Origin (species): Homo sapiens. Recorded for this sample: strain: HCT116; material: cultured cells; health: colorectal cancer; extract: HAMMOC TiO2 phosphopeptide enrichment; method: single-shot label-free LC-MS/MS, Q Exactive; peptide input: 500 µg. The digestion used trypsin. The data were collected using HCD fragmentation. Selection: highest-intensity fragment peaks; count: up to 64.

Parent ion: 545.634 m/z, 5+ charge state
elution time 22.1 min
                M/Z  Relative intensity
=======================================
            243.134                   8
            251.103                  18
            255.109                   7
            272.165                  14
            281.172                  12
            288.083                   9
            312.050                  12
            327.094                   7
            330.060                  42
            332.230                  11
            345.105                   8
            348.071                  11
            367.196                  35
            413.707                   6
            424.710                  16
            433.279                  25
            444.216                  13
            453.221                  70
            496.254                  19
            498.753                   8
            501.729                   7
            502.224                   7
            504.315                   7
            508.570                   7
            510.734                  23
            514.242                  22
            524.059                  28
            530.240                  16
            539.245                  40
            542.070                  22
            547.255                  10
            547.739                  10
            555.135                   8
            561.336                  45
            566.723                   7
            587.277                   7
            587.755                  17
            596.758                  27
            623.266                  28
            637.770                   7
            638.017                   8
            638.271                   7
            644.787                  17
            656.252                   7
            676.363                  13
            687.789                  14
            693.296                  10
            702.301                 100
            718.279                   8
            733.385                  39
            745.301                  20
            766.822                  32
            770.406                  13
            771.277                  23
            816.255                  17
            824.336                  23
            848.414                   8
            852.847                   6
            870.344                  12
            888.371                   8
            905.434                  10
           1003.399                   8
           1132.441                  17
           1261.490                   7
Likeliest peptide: SALEDKERDEDDEDGDGDGDGATGKK
Probability: 99%
Mods: none; Calculated mass: 2723.1278 Da; Protein: Methionine aminopeptidase 2 (METAP2, P50579); Protein positions: 74-99; Species: Homo sapiens; Measured neutral mass: 2723.134 Da
Peak annotations: 243.134 internal-LE | 281.172 y6^2 | 288.083 internal-DGD | 332.230 y3 | 345.105 internal-DGDG | 367.196 y8^2 | 424.710 y9^2 | 433.279 y4 | 444.216 y10-18^2 | 453.221 y10^2 | 501.729 y11-18^2 | 502.224 y11-17^2 | 504.315 y5 | 510.734 y11^2 | 514.242 b9-17^2 | 530.240 y12-18^2 | 539.245 y12^2 | 561.336 y6 | 587.277 b10^2 | 587.755 y13-18^2 | 596.758 y13^2 | 644.787 b11^2 | 676.363 y7 | 693.296 b12-18^2 | 702.301 b12^2 | 733.385 y8 | 766.822 b13^2 | 824.336 b14^2 | 848.414 y9 | 852.847 b15^2 | 905.434 y10